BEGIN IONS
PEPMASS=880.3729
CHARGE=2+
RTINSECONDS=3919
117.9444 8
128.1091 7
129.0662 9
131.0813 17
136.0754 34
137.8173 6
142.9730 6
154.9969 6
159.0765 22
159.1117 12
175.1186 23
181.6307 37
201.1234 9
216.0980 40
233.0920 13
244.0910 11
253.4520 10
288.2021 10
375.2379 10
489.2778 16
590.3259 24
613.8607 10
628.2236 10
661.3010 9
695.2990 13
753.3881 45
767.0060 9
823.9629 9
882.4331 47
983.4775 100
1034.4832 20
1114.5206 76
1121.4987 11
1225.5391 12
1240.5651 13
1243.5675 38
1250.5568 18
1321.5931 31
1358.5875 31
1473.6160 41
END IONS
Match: SAGADDEMTEYTNSLR (99%)
Modifications: none
Chemical formula: C70H110N20O31S
Monoisotopic mass: 1758.7367 Da
Precursor mass error: -3.1 ppm
Backbone bonds with an ion: 14 of 15
Marked peaks: y1 = 175.12; y2 = 288.20; y3 = 375.24; y4 = 489.28; y5 = 590.33; y6 = 753.39; y7 = 882.43; y8 = 983.48; y9 = 1114.52; y10 = 1243.57; y11 = 1358.59; y12 = 1473.62; b2 = 159.08; b3 = 216.10; b7-H2O = 628.22; a2 = 131.08; internal-AG = 129.07; internal-SL = 201.12; internal-GAD = 244.09; Imm-Y = 136.08

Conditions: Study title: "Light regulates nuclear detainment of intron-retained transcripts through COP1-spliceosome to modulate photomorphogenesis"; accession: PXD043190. Taxon: Arabidopsis thaliana. Proteolysis: trypsin. Spectra were acquired by HCD fragmentation; the instrument was Orbitrap Fusion.